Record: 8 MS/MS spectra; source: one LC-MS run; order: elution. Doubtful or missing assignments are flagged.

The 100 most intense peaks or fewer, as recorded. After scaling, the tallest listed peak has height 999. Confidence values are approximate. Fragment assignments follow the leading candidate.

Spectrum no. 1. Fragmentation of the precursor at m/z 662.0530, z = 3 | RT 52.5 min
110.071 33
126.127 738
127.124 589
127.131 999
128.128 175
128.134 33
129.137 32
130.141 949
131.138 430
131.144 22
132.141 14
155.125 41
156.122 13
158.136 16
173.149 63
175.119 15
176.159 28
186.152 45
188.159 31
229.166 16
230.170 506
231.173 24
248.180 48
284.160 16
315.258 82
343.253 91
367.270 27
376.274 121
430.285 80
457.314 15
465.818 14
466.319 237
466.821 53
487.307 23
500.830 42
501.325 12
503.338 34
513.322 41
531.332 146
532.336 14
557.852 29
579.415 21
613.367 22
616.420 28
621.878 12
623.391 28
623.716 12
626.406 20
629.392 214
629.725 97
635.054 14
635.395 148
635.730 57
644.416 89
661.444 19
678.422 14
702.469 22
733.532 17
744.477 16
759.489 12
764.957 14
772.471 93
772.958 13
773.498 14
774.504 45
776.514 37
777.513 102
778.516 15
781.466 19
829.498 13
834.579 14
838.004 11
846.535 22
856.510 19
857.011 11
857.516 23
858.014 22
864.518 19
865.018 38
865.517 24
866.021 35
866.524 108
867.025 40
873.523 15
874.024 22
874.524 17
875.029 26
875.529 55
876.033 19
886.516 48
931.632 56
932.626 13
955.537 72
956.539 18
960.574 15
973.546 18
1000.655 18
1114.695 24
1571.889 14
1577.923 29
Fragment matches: 376.274 y(1)+, 733.532 y(2)+, 367.270 y(2)++, 834.579 y(3)+, 931.632 y(4)+, 466.319 y(4)++, 343.253 b(1)+, 430.285 b(2)+, 531.332 b(3)+, 644.416 b(4)+, 772.471 b(5)+, 886.516 b(6)+, 457.314 y(4)-H2O++, 1000.655 y(5)-H3PO4+, 500.830 y(5)-H3PO4++, 1114.695 y(6)-H3PO4+, 557.852 y(6)-H3PO4++, 621.878 y(7)-H3PO4++, 678.422 y(8)-H3PO4++, 513.322 b(3)-H2O+, 626.406 b(4)-H2O+, 955.537 b(7)-H3PO4+, 315.258 a(1)+, 503.338 a(3)+, 616.420 a(4)+, 744.477 a(5)+, 629.392 precursor-H3PO4+++, 230.170 intact tag, 126.127 tag reporter, 127.124 tag reporter, 127.131 tag reporter, 128.128 tag reporter, 128.134 tag reporter, 129.137 tag reporter, 130.141 tag reporter, 131.138 tag reporter, 131.144 tag reporter, 132.141 tag reporter 13C, 231.173 intact tag 13C, 466.821 y(4)++ 13C, 532.336 b(3)+ 13C, 629.725 precursor-H3PO4+++ 13C, 956.539 b(7)-H3PO4+ 13C
Shortlist:
1. (+229.16)-LSTIQNS(+79.97)PTK(+229.16)K(+229.16), probability 99%
Elemental formula: C76[13C]12H154N18[15N]3O27P; Taxon: Homo sapiens

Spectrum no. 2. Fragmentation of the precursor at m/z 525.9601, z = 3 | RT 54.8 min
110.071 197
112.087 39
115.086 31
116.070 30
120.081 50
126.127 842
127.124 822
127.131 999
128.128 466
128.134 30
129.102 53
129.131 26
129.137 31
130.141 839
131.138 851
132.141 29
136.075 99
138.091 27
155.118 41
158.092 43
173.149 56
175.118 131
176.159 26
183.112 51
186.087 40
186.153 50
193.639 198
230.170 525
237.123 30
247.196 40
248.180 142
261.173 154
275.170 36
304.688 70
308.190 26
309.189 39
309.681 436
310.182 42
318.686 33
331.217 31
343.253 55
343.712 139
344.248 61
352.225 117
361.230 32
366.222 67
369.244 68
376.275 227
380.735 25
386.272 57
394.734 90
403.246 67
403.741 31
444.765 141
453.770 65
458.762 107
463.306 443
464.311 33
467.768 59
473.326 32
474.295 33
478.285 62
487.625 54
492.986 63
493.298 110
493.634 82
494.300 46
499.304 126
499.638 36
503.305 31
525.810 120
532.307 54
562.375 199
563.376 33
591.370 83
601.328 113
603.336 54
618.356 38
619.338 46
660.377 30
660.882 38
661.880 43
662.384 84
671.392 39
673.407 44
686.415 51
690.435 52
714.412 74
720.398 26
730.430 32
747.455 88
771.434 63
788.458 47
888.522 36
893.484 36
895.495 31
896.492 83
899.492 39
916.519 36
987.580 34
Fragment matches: 376.275 y(1)+, 463.306 y(2)+, 562.375 y(3)+, 690.435 y(4)+, 747.455 y(5)+, 386.272 b(1)+, 193.639 b(1)++, 275.170 b(2)++, 673.407 y(4)-NH3+, 730.430 y(5)-NH3+, 532.307 b(2)-NH3+, 618.356 b(3)-H3PO4+, 309.681 b(3)-H3PO4++, 366.222 b(4)-H3PO4++, 788.458 b(5)-H3PO4+, 394.734 b(5)-H3PO4++, 916.519 b(6)-H3PO4+, 458.762 b(6)-H3PO4++, 493.298 precursor-H3PO4+++, 112.087 immonium R-NH3, 136.075 immonium Y, 230.170 intact tag, 126.127 tag reporter, 127.124 tag reporter, 127.131 tag reporter, 128.128 tag reporter, 128.134 tag reporter, 129.131 tag reporter, 129.137 tag reporter, 130.141 tag reporter, 131.138 tag reporter, 132.141 tag reporter 13C, 310.182 b(3)-H3PO4++ 13C, 464.311 y(2)+ 13C, 493.634 precursor-H3PO4+++ 13C, 563.376 y(3)+ 13C
Shortlist:
1. (+229.16)-RYS(+79.97)LGQVSK(+229.16), probability 99%
Elemental formula: C61[13C]8H117N16[15N]2O21P; Taxon: Homo sapiens

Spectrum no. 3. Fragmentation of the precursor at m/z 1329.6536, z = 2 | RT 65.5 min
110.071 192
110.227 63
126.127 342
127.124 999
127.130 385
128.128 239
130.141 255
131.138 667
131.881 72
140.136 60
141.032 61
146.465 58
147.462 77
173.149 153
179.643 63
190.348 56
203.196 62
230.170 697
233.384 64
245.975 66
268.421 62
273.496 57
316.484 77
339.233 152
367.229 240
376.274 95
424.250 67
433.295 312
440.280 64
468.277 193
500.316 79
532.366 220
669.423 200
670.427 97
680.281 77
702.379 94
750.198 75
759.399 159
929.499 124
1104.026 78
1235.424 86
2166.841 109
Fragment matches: 376.274 y(1)+, 433.295 y(2)+, 532.366 y(3)+, 669.423 y(4)+, 367.229 b(1)+, 468.277 b(2)+, 702.379 b(4)+, 759.399 b(5)+, 929.499 b(7)+, 339.233 a(1)+, 440.280 a(2)+, 110.071 immonium H, 230.170 intact tag, 126.127 tag reporter, 127.124 tag reporter, 127.130 tag reporter, 128.128 tag reporter, 130.141 tag reporter, 131.138 tag reporter, 670.427 y(4)+ 13C
Shortlist:
1. (+229.16)-HTFSGVASVES(+79.97)SSGEAFHVGK(+229.16), probability 25%
2. (+229.16)-HTFSGVAS(+79.97)VESSSGEAFHVGK(+229.16), probability 20%
3. (+229.16)-HTFSGVASVESSS(+79.97)GEAFHVGK(+229.16), probability 20%
4. (+229.16)-HTFSGVASVESS(+79.97)SGEAFHVGK(+229.16), probability 20%
Same sequence; the site is what is uncertain.
Taxon: Bos taurus

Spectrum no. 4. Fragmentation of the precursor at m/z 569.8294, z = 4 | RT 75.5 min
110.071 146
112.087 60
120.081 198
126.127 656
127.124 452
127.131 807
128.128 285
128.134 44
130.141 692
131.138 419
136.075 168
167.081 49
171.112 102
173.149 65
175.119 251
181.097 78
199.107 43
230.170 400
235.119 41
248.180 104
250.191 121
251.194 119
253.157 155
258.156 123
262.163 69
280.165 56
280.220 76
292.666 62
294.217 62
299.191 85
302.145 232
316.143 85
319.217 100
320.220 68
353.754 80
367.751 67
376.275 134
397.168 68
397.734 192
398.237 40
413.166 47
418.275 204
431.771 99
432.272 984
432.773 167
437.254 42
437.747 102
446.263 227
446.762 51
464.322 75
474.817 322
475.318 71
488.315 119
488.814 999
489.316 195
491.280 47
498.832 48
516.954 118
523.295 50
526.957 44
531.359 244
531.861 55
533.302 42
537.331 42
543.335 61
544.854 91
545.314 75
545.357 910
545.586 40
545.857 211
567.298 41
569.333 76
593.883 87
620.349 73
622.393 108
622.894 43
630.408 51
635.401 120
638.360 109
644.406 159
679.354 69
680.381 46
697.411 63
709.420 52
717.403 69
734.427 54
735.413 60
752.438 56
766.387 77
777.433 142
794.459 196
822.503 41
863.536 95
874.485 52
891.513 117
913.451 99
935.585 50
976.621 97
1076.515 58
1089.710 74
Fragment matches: 175.119 y(1)+, 258.156 y(4)++, 294.217 b(1)++, 367.751 b(2)++, 863.536 b(3)+, 432.272 b(3)++, 976.621 b(4)+, 488.814 b(4)++, 1089.710 b(5)+, 545.357 b(5)++, 593.883 b(6)++, 644.406 b(7)++, 292.666 y(5)-H3PO4++, 697.411 y(6)-H3PO4+, 794.459 y(7)-H3PO4+, 397.734 y(7)-H3PO4++, 891.513 y(8)-H3PO4+, 446.263 y(8)-H3PO4++, 545.314 y(10)-H3PO4++, 635.401 b(7)-H2O++, 171.112 int PT-CO, 181.097 int PT-H2O, 199.107 int PT, 112.087 immonium R-NH3, 120.081 immonium F, 230.170 intact tag, 126.127 tag reporter, 127.124 tag reporter, 127.131 tag reporter, 128.128 tag reporter, 128.134 tag reporter, 130.141 tag reporter, 131.138 tag reporter, 398.237 y(7)-H3PO4++ 13C, 432.773 b(3)++ 13C, 446.762 y(8)-H3PO4++ 13C, 489.316 b(4)++ 13C, 545.857 b(5)++ 13C
Shortlist:
1. (+229.16)-K(+229.16)FELLPTPPLS(+79.97)PSRR, probability 99%
Elemental formula: C96[13C]8H173N24[15N]2O28P; Taxon: Homo sapiens

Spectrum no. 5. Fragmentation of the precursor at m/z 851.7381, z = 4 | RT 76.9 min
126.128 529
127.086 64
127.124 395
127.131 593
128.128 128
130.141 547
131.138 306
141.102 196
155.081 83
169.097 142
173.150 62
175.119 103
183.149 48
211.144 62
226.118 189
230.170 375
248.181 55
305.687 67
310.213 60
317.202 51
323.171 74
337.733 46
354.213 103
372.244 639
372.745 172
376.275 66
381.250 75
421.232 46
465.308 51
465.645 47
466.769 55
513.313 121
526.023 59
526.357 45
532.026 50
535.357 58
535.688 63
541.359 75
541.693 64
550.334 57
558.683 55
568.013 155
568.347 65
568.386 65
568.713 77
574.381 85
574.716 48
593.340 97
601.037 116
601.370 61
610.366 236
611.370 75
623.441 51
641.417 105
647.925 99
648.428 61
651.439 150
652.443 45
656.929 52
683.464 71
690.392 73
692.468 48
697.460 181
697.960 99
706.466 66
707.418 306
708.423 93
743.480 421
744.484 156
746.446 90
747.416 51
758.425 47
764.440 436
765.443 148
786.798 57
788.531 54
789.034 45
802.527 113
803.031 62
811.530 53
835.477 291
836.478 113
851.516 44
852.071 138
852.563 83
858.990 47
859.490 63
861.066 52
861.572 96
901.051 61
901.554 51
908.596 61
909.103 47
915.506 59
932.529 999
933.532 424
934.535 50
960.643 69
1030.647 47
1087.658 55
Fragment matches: 175.119 y(1)+, 513.313 y(4)+, 610.366 y(5)+, 305.687 y(5)++, 707.418 y(6)+, 354.213 y(6)++, 764.440 y(7)+, 835.477 y(8)+, 932.529 y(9)+, 466.769 y(9)++, 317.202 b(1)+, 337.733 b(2)++, 421.232 b(3)++, 746.446 b(7)++, 568.013 b(9)+++, 901.051 b(10)++, 601.037 b(10)+++, 593.340 y(5)-NH3+, 690.392 y(6)-NH3+, 747.416 y(7)-NH3+, 915.506 y(9)-NH3+, 743.480 b(3)-H3PO4+, 372.244 b(3)-H3PO4++, 647.925 b(6)-H3PO4++, 697.460 b(7)-H3PO4++, 802.527 b(9)-H3PO4++, 908.596 b(11)-H3PO4++, 1087.658 b(14)-H3PO4++, 127.086 int GP-CO, 141.102 int PA-CO, 155.081 int GP, 169.097 int PA, 183.149 int PI-CO, 211.144 int PI, 226.118 int PQ, 310.213 int VPI, 323.171 int PPQ, 651.439 int PPK(+229.16)V, 861.572 int PPK(+229.16)VPI, 230.170 intact tag, 126.128 tag reporter, 127.124 tag reporter, 127.131 tag reporter, 128.128 tag reporter, 130.141 tag reporter, 131.138 tag reporter, 372.745 b(3)-H3PO4++ 13C, 568.347 b(9)+++ 13C, 601.370 b(10)+++ 13C, 611.370 y(5)+ 13C, 648.428 b(6)-H3PO4++ 13C, 652.443 int PPK(+229.16)V 13C, 697.960 b(7)-H3PO4++ 13C, 708.423 y(6)+ 13C, 744.484 b(3)-H3PO4+ 13C, 765.443 y(7)+ 13C, 803.031 b(9)-H3PO4++ 13C, 836.478 y(8)+ 13C, 901.554 b(10)++ 13C, 909.103 b(11)-H3PO4++ 13C, 933.532 y(9)+ 13C, 934.535 y(9)+ 13C2
Shortlist:
1. (+229.16)-SK(+229.16)S(+79.97)PPK(+229.16)VPIVIQDDSLPAGPPPQIR, probability 99%
Elemental formula: C143[13C]12H259N35[15N]3O44P; Taxon: Homo sapiens

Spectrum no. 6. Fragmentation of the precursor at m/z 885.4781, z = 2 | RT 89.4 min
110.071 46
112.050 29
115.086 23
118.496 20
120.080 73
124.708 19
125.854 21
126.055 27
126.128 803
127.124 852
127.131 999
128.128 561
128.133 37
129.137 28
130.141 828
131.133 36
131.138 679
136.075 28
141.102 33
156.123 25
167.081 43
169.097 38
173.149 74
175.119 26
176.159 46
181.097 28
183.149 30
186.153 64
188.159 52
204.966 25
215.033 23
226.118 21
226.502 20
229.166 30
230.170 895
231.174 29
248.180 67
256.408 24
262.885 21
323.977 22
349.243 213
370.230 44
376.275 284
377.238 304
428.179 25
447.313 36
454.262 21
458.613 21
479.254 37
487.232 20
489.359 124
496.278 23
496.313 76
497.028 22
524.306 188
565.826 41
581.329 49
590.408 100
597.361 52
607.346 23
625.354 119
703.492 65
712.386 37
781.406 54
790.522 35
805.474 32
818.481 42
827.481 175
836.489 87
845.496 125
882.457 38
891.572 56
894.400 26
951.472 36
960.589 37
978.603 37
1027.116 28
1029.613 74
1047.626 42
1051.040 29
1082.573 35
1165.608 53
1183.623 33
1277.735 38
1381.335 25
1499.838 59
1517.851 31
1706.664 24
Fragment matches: 376.275 y(1)+, 489.359 y(2)+, 590.408 y(3)+, 703.492 y(4)+, 790.522 y(5)+, 891.572 y(6)+, 377.238 b(1)+, 524.306 b(2)+, 625.354 b(3)+, 712.386 b(4)+, 960.589 y(7)-H3PO4+, 1047.626 y(8)-H3PO4+, 607.346 b(3)-H2O+, 781.406 b(5)-H3PO4+, 882.457 b(6)-H3PO4+, 1082.573 b(8)-H3PO4+, 1183.623 b(9)-H3PO4+, 349.243 a(1)+, 496.313 a(2)+, 597.361 a(3)+, 836.489 precursor-H3PO4++, 120.080 immonium F, 230.170 intact tag, 126.128 tag reporter, 127.124 tag reporter, 127.131 tag reporter, 128.128 tag reporter, 128.133 tag reporter, 129.137 tag reporter, 130.141 tag reporter, 131.133 tag reporter, 131.138 tag reporter, 231.174 intact tag 13C
Shortlist:
1. (+229.16)-FFTSS(+79.97)TSLTLK(+229.16), probability 85%
2. (+229.16)-FFTS(+79.97)STSLTLK(+229.16), probability 10%
Same sequence; the site is what is uncertain.
Elemental formula: C73[13C]8H131N14[15N]2O25P; Taxon: Homo sapiens

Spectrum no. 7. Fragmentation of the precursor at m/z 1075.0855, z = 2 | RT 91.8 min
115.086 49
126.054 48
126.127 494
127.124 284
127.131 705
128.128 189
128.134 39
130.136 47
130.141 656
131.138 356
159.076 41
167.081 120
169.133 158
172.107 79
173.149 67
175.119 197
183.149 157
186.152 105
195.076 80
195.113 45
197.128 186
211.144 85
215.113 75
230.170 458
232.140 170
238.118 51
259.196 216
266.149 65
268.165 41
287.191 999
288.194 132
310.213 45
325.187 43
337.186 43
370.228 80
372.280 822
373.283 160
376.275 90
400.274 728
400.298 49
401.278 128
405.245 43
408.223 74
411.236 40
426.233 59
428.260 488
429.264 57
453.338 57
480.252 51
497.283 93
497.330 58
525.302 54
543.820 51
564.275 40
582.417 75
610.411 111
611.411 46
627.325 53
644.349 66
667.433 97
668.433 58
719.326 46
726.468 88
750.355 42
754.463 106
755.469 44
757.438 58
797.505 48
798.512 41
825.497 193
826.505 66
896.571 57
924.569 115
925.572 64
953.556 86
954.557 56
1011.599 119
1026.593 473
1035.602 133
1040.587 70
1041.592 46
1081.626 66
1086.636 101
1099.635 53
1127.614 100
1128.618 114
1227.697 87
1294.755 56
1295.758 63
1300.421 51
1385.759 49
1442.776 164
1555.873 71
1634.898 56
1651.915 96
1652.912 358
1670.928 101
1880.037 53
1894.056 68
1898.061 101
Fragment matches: 175.119 y(1)+, 232.140 y(2)+, 428.260 y(4)+, 287.191 b(1)+, 400.274 b(2)+, 497.330 b(3)+, 610.411 b(4)+, 667.433 b(5)+, 754.463 b(6)+, 825.497 b(7)+, 924.569 b(8)+, 1011.599 b(9)+, 1294.755 b(12)+, 215.113 y(2)-NH3+, 411.236 y(4)-NH3+, 497.283 y(5)-H3PO4+, 644.349 y(6)-H3PO4+, 757.438 y(7)-H3PO4+, 953.556 y(9)-H3PO4+, 1040.587 y(10)-H3PO4+, 1127.614 y(11)-H3PO4+, 1651.915 y(17)-H3PO4+, 259.196 a(1)+, 372.280 a(2)+, 582.417 a(4)+, 726.468 a(6)+, 797.505 a(7)+, 896.571 a(8)+, 159.076 int SA, 169.133 int PV-CO, 183.149 int LP-CO, 197.128 int PV, 211.144 int LP, 268.165 int PLG, 310.213 int PVL, 426.233 int PLGSA, 525.302 int PLGSAV, 230.170 intact tag, 126.127 tag reporter, 127.124 tag reporter, 127.131 tag reporter, 128.128 tag reporter, 128.134 tag reporter, 130.136 tag reporter, 130.141 tag reporter, 131.138 tag reporter, 288.194 b(1)+ 13C, 373.283 a(2)+ 13C, 401.278 b(2)+ 13C, 429.264 y(4)+ 13C, 611.411 b(4)+ 13C, 668.433 b(5)+ 13C, 755.469 b(6)+ 13C, 798.512 a(7)+ 13C, 826.505 b(7)+ 13C, 925.572 b(8)+ 13C, 954.557 y(9)-H3PO4+ 13C, 1041.592 y(10)-H3PO4+ 13C, 1128.618 y(11)-H3PO4+ 13C, 1295.758 b(12)+ 13C
Shortlist:
1. (+229.16)-GLPLGSAVSSPVLFS(+79.97)PVGR, probability 99%
Elemental formula: C92[13C]4H159N23[15N]O29P; Taxon: Homo sapiens

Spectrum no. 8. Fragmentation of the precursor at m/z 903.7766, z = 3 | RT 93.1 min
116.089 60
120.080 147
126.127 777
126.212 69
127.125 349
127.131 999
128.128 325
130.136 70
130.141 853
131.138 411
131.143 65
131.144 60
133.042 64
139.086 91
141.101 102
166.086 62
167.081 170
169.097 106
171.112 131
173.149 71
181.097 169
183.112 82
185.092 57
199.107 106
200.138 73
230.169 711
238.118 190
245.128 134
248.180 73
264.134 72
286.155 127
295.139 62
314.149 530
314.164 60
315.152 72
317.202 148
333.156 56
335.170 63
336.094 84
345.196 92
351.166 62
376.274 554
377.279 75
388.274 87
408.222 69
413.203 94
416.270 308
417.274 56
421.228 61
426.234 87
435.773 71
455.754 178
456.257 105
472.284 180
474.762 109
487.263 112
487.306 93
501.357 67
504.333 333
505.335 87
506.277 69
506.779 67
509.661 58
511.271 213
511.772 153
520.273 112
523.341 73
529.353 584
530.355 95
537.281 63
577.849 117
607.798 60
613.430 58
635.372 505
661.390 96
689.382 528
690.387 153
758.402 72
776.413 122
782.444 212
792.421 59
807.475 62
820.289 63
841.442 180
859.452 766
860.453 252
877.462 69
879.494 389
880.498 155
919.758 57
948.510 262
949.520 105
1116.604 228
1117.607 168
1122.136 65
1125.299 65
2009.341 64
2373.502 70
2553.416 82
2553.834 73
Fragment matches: 376.274 y(1)+, 504.333 y(2)+, 635.372 y(3)+, 782.444 y(4)+, 879.494 y(5)+, 607.798 y(8)++, 317.202 b(1)+, 416.270 b(2)+, 529.353 b(3)+, 689.382 b(4)+, 776.413 b(5)+, 877.462 b(6)+, 487.306 y(2)-NH3+, 948.510 y(6)-H3PO4+, 474.762 y(6)-H3PO4++, 1116.604 y(8)-H3PO4+, 758.402 b(5)-H2O+, 859.452 b(6)-H2O+, 388.274 a(2)+, 501.357 a(3)+, 661.390 a(4)+, 141.101 int PA-CO, 169.097 int PA, 171.112 int TP-CO, 181.097 int TP-H2O, 199.107 int TP, 245.128 int PF, 336.094 int PAS(+79.97), 120.080 immonium F, 133.042 immonium C(cam), 230.169 intact tag, 126.127 tag reporter, 127.125 tag reporter, 127.131 tag reporter, 128.128 tag reporter, 130.136 tag reporter, 130.141 tag reporter, 131.138 tag reporter, 131.143 tag reporter, 131.144 tag reporter, 377.279 y(1)+ 13C, 417.274 b(2)+ 13C, 505.335 y(2)+ 13C, 530.355 b(3)+ 13C, 690.387 b(4)+ 13C, 860.453 b(6)-H2O+ 13C, 880.498 y(5)+ 13C, 949.520 y(6)-H3PO4+ 13C, 1117.607 y(8)-H3PO4+ 13C
Shortlist:
1. (+229.16)-SVLC(+57.02)STPT(+79.97)INIPAS(+79.97)PFMQK(+229.16), probability 65%
2. (+229.16)-SVLC(+57.02)ST(+79.97)PTINIPAS(+79.97)PFMQK(+229.16), probability 35%
Same sequence; the site is what is uncertain.
Taxon: Homo sapiens

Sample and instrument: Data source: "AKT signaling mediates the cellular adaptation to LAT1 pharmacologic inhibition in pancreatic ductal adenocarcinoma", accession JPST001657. The specimen is from Homo sapiens. Peptides were generated by digestion with trypsin. Which instrument? Q Exactive.